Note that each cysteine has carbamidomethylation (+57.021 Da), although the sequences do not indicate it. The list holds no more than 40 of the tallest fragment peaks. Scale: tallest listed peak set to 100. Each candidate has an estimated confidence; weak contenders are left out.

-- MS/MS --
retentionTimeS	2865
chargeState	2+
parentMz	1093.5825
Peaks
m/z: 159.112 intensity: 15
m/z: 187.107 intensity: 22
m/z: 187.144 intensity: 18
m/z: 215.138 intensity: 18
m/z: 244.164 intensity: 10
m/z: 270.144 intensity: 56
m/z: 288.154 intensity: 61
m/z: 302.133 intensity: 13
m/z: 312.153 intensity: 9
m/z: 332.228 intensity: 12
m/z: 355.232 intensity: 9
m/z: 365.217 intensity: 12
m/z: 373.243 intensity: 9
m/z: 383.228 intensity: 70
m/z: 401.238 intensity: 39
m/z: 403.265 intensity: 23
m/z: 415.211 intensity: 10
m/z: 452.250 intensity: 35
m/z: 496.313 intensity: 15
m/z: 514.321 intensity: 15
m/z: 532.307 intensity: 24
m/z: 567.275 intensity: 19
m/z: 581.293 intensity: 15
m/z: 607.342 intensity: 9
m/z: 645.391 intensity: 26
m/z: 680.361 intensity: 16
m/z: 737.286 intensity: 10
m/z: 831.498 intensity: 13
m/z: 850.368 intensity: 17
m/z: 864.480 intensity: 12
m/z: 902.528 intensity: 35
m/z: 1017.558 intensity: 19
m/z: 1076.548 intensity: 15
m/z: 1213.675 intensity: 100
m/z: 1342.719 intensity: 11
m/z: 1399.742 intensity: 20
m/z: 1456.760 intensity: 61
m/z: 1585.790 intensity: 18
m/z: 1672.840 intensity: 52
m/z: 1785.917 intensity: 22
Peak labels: 159.112 is a2, 187.107 is b2, 187.144 is int. TI-CO, 215.138 is int. TI, 270.144 is b3-H2O, 288.154 is b3, 312.153 is int. PVD, 332.228 is y3, 373.243 is a4, 383.228 is b4-H2O, 401.238 is b4, 403.265 is y4, 496.313 is b5-H2O, 514.321 is b5, 532.307 is y5, 607.342 is y12^2, 645.391 is y6, 831.498 is y8, 902.528 is y9, 1017.558 is y10, 1213.675 is y12, 1342.719 is y13, 1399.742 is y14, 1456.760 is y15, 1585.790 is y16, 1672.840 is y17, 1785.917 is y18
Assignment: SVTILSEGGEPVDASVIEAGKK
ID confidence: confident, 99%
Formula: C94H160N24O35 | Precursor error: +1.2 ppm | Bond coverage: 16 of 21 | Organism: Phaeodactylum tricornutum | Residues whose order the peaks leave open: S1-V2, P11-V12, S15-V16, G20-K22

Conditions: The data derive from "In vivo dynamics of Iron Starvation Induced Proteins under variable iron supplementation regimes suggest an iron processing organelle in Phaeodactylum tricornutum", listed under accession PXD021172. Origin (species): Phaeodactylum tricornutum. Sample conditions: material: cells. Enzyme used for proteolysis: trypsin. Spectra were acquired on Q Exactive Plus.